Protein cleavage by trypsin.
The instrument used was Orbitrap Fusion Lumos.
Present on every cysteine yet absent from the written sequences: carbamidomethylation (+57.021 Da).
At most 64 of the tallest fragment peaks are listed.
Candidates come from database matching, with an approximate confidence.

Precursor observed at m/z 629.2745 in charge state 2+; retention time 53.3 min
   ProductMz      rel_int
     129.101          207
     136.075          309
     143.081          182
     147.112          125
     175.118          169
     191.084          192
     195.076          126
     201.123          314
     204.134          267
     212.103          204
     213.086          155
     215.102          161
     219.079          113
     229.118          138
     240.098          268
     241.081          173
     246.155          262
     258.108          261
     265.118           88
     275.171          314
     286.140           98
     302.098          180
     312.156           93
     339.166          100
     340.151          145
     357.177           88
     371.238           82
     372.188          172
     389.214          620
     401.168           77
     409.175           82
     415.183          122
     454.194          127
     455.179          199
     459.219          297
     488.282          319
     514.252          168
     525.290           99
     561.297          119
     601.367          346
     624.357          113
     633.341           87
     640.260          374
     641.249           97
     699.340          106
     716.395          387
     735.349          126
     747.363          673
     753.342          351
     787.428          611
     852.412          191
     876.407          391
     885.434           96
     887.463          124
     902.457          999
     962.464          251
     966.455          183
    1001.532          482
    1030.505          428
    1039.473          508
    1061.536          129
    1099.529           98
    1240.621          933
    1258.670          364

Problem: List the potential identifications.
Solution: SMYEGELSDAR (prob. 99%)

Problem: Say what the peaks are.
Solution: 175.118 y1, 246.155 y2, 561.297 y5, 747.363 y7, 876.407 y8, 1039.473 y9, 219.079 b2, 191.084 a2, 136.075 imm Y
Likely co-fragmented peptide: QEVDADLVNAGK, 2+, precursor 629.82. Ions: 147.112 y1, 204.134 y2, 258.108 b2, 275.171 y3, 357.177 b3, 389.214 y4, 488.282 y5, 601.367 y6, 716.395 y7, 787.428 y8, 902.457 y9